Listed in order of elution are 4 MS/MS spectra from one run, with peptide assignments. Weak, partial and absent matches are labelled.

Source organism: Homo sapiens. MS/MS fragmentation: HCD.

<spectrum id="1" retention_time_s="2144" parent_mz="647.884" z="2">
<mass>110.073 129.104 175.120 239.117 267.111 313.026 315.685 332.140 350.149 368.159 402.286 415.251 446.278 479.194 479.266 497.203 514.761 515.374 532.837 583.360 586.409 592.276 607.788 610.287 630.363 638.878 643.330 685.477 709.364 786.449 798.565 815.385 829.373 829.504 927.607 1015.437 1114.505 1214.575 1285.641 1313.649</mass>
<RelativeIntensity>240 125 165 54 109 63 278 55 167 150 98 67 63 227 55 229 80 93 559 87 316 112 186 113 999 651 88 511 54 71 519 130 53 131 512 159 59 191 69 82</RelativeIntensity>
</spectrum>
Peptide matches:
1. ETHEIVALKRV [almost certain, 99%]
Calculated mass: 1293.7405 Da; Intensity explained: 61%; Bonds covered: 8 of 10; Protein match: Cyclin-dependent kinase 5 (CDK5, Q00535); Location: 25-35; Order not fixed by the main ion series: K9-V11
Marked peaks:
H immonium: 110.073
internal-TH: 239.117
internal-HE: 267.111
b3-H2O: 350.149
b3: 368.159
y3: 402.286
b4-H2O: 479.194
internal-HEIV: 479.266
b4: 497.203
y4: 515.374
y9++: 532.837
y10++: 583.360
y5: 586.409
b5-H2O: 592.276
b5: 610.287
p-H2O++: 638.878
y6: 685.477
b6: 709.364
y7: 798.565
y8: 927.607

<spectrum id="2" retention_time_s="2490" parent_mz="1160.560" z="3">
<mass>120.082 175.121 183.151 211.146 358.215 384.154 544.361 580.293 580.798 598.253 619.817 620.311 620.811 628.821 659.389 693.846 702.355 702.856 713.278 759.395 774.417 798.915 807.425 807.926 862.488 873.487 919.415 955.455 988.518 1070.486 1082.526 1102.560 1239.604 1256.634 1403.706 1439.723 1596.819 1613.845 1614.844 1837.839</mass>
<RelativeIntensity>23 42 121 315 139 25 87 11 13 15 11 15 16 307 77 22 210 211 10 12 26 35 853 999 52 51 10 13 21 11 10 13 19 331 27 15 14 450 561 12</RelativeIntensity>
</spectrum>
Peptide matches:
1. DM[+15.9949]WSAGC[+57.0215]IFAELANAGRPLFPGNDVDDQLKR [highly likely, 90%]
Calculated mass: 3478.6398 Da; Intensity explained: 97%; Bonds covered: 11 of 30; Protein match: Cyclin-dependent kinase 5 (CDK5, Q00535); Location: 184-214; Order not fixed by the main ion series: D1-R17, P18-L19, Q28-K30
Marked peaks:
F immonium: 120.082
y1: 175.121
internal-PL-CO: 183.151
internal-PL: 211.146
internal-PLF: 358.215
internal-PGND: 384.154
y4: 544.361
y10++: 580.293
y10++ M+1: 580.798
internal-PGNDVD: 598.253
y11-H2O++: 619.817
y11-NH3++: 620.311
y11-NH3++ M+1: 620.811
y11++: 628.821
y5: 659.389
y12-NH3++: 693.846
y12++: 702.355
y12++ M+1: 702.856
y6: 774.417
y14-NH3++: 798.915
y14++: 807.425
y14++ M+1: 807.926
y7: 873.487
y8: 988.518
y9: 1102.560
y11-NH3: 1239.604
y11: 1256.634
y12: 1403.706
y14-NH3: 1596.819
y14: 1613.845
y14 M+1: 1614.844

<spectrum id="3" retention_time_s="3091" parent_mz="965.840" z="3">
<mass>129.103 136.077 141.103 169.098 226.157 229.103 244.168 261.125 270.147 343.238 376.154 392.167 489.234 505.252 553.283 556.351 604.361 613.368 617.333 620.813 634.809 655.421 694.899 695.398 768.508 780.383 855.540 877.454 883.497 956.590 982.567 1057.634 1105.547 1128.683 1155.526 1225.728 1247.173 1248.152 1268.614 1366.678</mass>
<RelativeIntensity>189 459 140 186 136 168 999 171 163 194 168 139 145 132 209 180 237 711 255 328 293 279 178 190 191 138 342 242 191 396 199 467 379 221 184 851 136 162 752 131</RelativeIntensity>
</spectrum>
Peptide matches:
1. [+42.0106]-MTKLPDYKPYPMYPATTSLVNVVPK [more likely than not, 80%]
2. MTK[+42.0106]LPDYKPYPMYPATTSLVNVVPK [less likely, 5%]
Protein match: Cyclin-dependent kinase 5 (CDK5, Q00535); Location: 230-254
Marked peaks for the leading candidate:
y1-H2O: 129.103
Y immonium: 136.077
internal-PA-CO: 141.103
internal-PA: 169.098
y2-H2O: 226.157
internal-PM: 229.103
y2: 244.168
internal-PY: 261.125
internal-PAT: 270.147
y3: 343.238
internal-PDY: 376.154
internal-YPM: 392.167
y5: 556.351
y12-H2O++: 604.361
y12++: 613.368
y6: 655.421
y13++: 694.899
y13++ M+1: 695.398
y7: 768.508
y8: 855.540
y9: 956.590
y10: 1057.634
y11: 1128.683
y12: 1225.728
y22++: 1247.173

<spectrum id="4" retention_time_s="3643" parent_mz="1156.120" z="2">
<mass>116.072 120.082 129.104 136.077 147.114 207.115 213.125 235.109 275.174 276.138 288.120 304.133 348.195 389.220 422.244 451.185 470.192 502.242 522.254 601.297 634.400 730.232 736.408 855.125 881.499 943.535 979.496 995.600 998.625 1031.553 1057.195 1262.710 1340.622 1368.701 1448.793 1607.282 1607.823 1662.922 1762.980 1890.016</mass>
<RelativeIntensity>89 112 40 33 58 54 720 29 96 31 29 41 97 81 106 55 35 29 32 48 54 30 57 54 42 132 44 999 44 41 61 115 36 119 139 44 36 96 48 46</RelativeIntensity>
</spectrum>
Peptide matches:
1. YSAEVVTLWYRPPDVLFGAK [almost certain, 99%]
Calculated mass: 2310.2049 Da; Intensity explained: 35%; Bonds covered: 10 of 19; Protein match: Cyclin-dependent kinase 5 (CDK5, Q00535); Location: 158-177; Order not fixed by the main ion series: Y1-E4, T7-L8, Y10-R11, P12-D14, V15-L16, G18-A19
Marked peaks:
F immonium: 120.082
y1-H2O: 129.104
Y immonium: 136.077
y1: 147.114
y3: 275.174
internal-FGA: 276.138
internal-SAE: 288.120
b3-H2O: 304.133
internal-LFGA: 389.220
y4: 422.244
b4: 451.185
y6: 634.400
y15++: 881.499
y9: 943.535
y11: 1262.710
b11: 1368.701
y12: 1448.793
y14: 1662.922
b16: 1890.016